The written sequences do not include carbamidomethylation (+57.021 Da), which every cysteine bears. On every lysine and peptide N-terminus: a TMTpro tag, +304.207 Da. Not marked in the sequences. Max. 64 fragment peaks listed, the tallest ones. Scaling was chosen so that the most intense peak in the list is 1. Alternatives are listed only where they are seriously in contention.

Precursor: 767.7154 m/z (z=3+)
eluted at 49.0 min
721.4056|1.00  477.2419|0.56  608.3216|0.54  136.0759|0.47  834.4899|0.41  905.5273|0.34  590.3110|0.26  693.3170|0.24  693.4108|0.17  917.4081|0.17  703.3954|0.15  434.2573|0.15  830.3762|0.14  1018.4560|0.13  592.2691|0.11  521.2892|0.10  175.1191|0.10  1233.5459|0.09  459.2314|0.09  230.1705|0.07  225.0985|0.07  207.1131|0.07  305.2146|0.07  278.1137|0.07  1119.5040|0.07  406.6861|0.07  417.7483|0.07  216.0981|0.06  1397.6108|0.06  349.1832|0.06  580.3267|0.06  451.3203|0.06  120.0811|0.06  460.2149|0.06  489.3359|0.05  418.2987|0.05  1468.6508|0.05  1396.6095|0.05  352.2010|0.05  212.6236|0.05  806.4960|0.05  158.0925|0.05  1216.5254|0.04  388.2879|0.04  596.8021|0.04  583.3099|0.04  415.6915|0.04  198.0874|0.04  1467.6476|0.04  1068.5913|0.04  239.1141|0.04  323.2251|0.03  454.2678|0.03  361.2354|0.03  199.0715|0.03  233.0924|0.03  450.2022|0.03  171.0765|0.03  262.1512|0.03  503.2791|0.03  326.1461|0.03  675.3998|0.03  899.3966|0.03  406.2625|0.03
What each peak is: 175.1191 = y1 +R; 262.1512 = y2 +S; 349.1832 = y3 +S; 477.2419 = y4 +Q; 592.2691 = y5 +D; 693.3170 = y6 +T; 830.3762 = y7 +H; 415.6915 = y7++; 917.4081 = y8 +S; 1018.4560 = y9 +T; 1119.5040 = y10 +T; 1233.5459 = y11 +N; 1396.6095 = y12 +Y; 1467.6476 = y13 +A; 434.2573 = b1 +E; 521.2892 = b2 +S; 608.3216 = b3 +S; 721.4056 = b4 +L; 834.4899 = b5 +L; 905.5273 = b6 +A; 1068.5913 = b7 +Y; 158.0925 = y1-NH3; 459.2314 = y4-H2O; 460.2149 = y4-NH3; 406.6861 = y7-H2O++; 899.3966 = y8-H2O; 450.2022 = y8-H2O++; 1216.5254 = y11-NH3; 503.2791 = b2-H2O; 590.3110 = b3-H2O; 703.3954 = b4-H2O; 406.2625 = a1; 580.3267 = a3; 693.4108 = a4; 806.4960 = a5; 198.0874 = NT-H2O internal; 216.0981 = NT internal; 225.0985 = SH internal; 239.1141 = HT internal; 278.1137 = YN internal; 326.1461 = TSH internal; 136.0759 = immonium Y; 305.2146 = intact tag; 1397.6108 = y12 M+1; 1468.6508 = y13 M+1
Rank 1: ESSLLAYNTTSHTDQSSR (prob. 99%)
Molecular formula: C89[13C]7H154N26[15N]2O37
Calculated mass: 2300.1205 Da
Backbone bonds with an ion: 17 of 17
Stretches of unproven order: none

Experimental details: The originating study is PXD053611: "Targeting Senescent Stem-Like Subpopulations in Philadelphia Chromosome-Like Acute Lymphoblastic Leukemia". Species: Mus musculus. The study looks for mechanisms of therapeutic escape in CRLF2-rearranged Ph-like acute lymphoblastic leukemia patient-derived xenografts treated in vivo with the JAK inhibitor ruxolitinib. Leukemia cells harvested at five treatment timepoints from two xenograft models were combined in one TMT16 phosphoproteomics pool. The pool was fractionated, and each run is one fraction. Recorded for this sample: run type: fraction series; material: leukemia cells from xenograft; health: CRLF2-rearranged Ph-like B-cell acute lymphoblastic leukemia; treatment: ruxolitinib in vivo; extract: TiO2 phosphopeptide enrichment; mixed channels: ruxolitinib 0, 3, 7, 28, 56 days in two xenograft models; fraction: 13. Protease for the digest: trypsin. Acquisition details: instrument Q Exactive HF, fragmentation HCD.